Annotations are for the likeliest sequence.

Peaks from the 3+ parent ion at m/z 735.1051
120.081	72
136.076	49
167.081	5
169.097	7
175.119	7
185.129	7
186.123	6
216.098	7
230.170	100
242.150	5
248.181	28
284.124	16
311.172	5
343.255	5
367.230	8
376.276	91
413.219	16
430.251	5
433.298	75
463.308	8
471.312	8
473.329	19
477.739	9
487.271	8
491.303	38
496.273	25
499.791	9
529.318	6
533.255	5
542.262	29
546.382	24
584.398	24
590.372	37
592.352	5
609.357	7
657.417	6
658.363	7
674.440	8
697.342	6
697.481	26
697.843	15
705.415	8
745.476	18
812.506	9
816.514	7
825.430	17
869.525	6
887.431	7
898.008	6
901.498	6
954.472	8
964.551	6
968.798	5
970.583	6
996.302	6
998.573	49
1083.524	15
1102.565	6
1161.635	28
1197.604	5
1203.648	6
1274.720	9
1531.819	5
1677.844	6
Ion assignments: y1 (376.276), y2 (433.298), y3 (546.382), y4 (674.440), y5 (745.476), y6 (816.514), b3 (471.312), b4 (584.398), b5 (697.481), b6 (812.506), b7 (869.525), b8 (998.573), b9 (1161.635), b10 (1274.720), y4-NH3 (657.417), a8 (970.583), int(LA) (185.129), int(QL) (242.150), imm Y (136.076), cleaved tag (230.170)
Best hit: (tmt)-GLALLN(deam)GEYLLAAQLGK(tmt)
Estimated probability: 99%
PTMs: a TMT 6/10/11-plex tag on the N-terminus, deamidation on N6 and a TMT 6/10/11-plex tag on K17
Molecular formula: C96[13C]8H173N21[15N]2O28
Monoisotopic mass: 2202.3030 Da
Mass error: -4.3 ppm
Backbone bonds with an ion: 14 of 16
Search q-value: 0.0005
Protein: WD repeat-containing protein 18 (WDR18, Q9BV38)
Species: Homo sapiens
Precursor neutral mass: 2202.293 Da
Order not fixed by the main ion series: G1-A3

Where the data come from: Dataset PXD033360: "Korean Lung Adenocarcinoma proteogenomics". Taxonomy: Homo sapiens. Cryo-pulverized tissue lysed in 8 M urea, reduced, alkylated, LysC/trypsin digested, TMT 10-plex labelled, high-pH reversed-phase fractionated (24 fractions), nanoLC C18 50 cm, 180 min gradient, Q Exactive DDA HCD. Conditions of this sample: material: lung tissue; clinical group: never-smoker lung adenocarcinoma without EGFR or ALK alteration; extract: tryptic peptides, high-pH reversed-phase fraction, global proteome; fraction: 17. Digestion was done with trypsin. The peptide ions were fragmented by HCD; the mass spectrometer was Q Exactive.